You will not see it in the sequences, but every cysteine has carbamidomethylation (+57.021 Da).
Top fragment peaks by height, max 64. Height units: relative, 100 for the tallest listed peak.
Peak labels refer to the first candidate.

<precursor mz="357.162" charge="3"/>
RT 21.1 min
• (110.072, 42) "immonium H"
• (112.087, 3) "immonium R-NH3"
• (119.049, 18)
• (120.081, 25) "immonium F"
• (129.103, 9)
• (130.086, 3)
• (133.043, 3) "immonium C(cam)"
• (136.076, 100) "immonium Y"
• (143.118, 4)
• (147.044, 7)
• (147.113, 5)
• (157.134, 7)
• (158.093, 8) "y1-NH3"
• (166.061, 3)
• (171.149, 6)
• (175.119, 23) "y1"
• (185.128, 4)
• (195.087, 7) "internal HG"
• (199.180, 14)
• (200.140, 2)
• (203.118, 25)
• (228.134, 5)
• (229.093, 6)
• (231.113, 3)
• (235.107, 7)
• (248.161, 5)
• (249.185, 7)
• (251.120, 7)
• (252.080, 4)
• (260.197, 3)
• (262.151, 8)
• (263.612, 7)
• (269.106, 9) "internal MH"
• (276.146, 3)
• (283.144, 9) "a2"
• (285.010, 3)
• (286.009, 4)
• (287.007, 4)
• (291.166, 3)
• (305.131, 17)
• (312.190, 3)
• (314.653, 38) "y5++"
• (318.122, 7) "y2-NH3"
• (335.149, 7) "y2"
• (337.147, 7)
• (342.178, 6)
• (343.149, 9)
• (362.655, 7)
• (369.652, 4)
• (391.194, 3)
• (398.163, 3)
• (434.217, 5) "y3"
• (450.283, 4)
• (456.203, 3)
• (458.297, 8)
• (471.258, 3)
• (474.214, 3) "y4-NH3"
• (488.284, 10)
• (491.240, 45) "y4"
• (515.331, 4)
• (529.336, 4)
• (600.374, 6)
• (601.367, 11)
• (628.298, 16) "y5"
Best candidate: YFMHGVCR, probability 99%
Modified residues: only the fixed ones; Formula: C47H68N14O11S2; Matched intensity: 54%; Cleavages seen: 5 of 7; Protein: E3 ubiquitin-protein ligase makorin-2 (MKRN2, Q9H000); Species: Homo sapiens; Measured neutral mass: 1068.464 Da; Stretches of unproven order: Y1-M3

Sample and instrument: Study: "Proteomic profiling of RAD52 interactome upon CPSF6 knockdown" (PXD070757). This one is from Homo sapiens. Conditions of this sample: strain: HEK293T; material: cells; genotype: control shRNA; extract: anti-FLAG immunoprecipitation. Cleavage enzyme: trypsin. Fragmentation was carried out by HCD, with Q Exactive as the instrument.